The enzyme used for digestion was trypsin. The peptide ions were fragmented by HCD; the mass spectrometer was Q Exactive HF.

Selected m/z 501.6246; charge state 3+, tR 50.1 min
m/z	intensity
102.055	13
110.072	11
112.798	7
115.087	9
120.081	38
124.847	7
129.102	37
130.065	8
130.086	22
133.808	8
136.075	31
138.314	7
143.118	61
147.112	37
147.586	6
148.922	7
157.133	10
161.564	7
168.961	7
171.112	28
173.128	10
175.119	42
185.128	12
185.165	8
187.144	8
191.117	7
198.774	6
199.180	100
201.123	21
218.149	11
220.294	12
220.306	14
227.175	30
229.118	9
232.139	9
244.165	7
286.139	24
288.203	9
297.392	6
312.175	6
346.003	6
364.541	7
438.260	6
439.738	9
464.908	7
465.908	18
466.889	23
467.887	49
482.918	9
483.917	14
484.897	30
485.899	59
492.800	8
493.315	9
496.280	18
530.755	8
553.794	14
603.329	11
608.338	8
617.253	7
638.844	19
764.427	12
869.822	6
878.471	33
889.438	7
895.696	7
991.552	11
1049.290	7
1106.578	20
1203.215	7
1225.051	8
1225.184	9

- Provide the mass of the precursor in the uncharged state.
  1501.852 Da, the result of (m/z minus 1.00728) times 3.

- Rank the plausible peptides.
  IIAVDINK[+27.9949]DKFAK
Estimated confidence: 90%

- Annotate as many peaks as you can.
  199.18 (a2), 120.08 (imm(F)), 129.10 (y1-H2O), 147.11 (y1), 878.47 (y7), 227.18 (b2), 286.14 (int(AVD)), 130.09 (y1-NH3), 201.12 (y2-NH3), 1106.58 (y9), 638.84 (y11(2+)), 496.28 (y8(2+)), 553.79 (y9(2+)), 764.43 (y6), 218.15 (y2), 991.55 (y8), 603.33 (y10(2+)), 439.74 (y7(2+)), 493.32 (y4), 608.34 (y5)

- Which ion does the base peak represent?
  m/z 199.180 is identified as a2, representing the first 2 residues (II), charge 1+, minus CO.

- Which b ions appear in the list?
  b2.